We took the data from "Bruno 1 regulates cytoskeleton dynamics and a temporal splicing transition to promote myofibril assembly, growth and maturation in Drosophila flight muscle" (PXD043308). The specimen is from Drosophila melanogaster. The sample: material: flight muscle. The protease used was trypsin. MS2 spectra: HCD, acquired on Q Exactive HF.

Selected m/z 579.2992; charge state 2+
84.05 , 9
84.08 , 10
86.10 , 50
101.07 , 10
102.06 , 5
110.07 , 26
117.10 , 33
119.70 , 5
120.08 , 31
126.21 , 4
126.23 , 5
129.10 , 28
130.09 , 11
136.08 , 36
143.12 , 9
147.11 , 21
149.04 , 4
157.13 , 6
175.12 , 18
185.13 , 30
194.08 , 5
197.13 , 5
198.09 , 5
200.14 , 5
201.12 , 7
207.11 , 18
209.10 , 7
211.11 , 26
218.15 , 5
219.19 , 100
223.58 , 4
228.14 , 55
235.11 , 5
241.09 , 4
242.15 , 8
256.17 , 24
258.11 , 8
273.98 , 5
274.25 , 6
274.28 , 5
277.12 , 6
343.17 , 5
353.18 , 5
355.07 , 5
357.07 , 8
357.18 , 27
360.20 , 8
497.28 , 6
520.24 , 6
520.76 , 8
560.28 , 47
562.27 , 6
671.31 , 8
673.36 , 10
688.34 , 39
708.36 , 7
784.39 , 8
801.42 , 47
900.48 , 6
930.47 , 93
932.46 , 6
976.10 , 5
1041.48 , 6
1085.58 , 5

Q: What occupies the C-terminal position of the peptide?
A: Arginine [R].

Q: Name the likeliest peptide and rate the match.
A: VQELQAENAR, probability 0.99

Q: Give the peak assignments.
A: imm(E-H2O) (84.05) | imm(L/I) (86.10) | imm(Q) (101.07) | imm(E) (102.06) | y1 (175.12) | a2 (200.14) | b2-NH3 (211.11) | b2 (228.14) | internal LQ (242.15) | internal QE (258.11) | y3-NH3 (343.17) | b3 (357.18) | y3 (360.20) | y9-H2O²⁺ (520.76) | y5 (560.28) | y6-NH3 (671.31) | y6 (688.34) | y7-NH3 (784.39) | y7 (801.42) | y8 (930.47)

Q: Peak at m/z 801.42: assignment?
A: m/z 801.42 is y7: the last 7 residues (LQAENAR), charge 1+.

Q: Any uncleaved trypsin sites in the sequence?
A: Count: 0.